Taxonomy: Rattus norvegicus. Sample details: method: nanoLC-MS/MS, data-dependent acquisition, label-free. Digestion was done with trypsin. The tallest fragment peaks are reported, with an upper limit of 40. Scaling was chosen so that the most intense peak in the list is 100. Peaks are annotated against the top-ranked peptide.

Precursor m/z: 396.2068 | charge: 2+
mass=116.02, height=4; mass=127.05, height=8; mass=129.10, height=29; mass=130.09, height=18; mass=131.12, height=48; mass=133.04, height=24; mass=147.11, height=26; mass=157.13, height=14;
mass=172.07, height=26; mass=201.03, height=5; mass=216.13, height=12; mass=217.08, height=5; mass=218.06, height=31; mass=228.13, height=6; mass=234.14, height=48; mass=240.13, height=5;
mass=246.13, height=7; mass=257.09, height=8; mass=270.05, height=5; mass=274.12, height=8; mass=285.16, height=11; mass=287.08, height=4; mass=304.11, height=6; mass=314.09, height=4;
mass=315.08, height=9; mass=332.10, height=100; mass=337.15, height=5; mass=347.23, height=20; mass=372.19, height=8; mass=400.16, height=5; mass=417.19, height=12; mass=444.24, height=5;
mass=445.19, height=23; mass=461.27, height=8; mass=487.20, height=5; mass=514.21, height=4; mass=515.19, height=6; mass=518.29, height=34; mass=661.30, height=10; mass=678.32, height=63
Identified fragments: 147.11 -> y1, 234.14 -> y2, 347.23 -> y3, 461.27 -> y4, 518.29 -> y5, 678.32 -> y6, 274.12 -> b2, 445.19 -> b4, 129.10 -> y1-H2O, 130.09 -> y1-NH3, 216.13 -> y2-H2O, 444.24 -> y4-NH3, 661.30 -> y6-NH3, 246.13 -> a2, 417.19 -> a4, 172.07 -> GN internal, 218.06 -> C[Carbamidomethyl]G internal, 228.13 -> NL internal, 285.16 -> GNL internal, 332.10 -> C[Carbamidomethyl]GN internal, 372.19 -> GNLS internal, 133.04 -> immonium C(cam)
Candidate sequences:
1. IC[Carbamidomethyl]GNLSK | secure
Molecular formula: C32H58N10O11S | Precursor mass error: -2.1 ppm | Intensity explained: 78% | Bond coverage: 6 of 6 | Measured neutral mass: 790.399 Da | Residues whose order the peaks leave open: none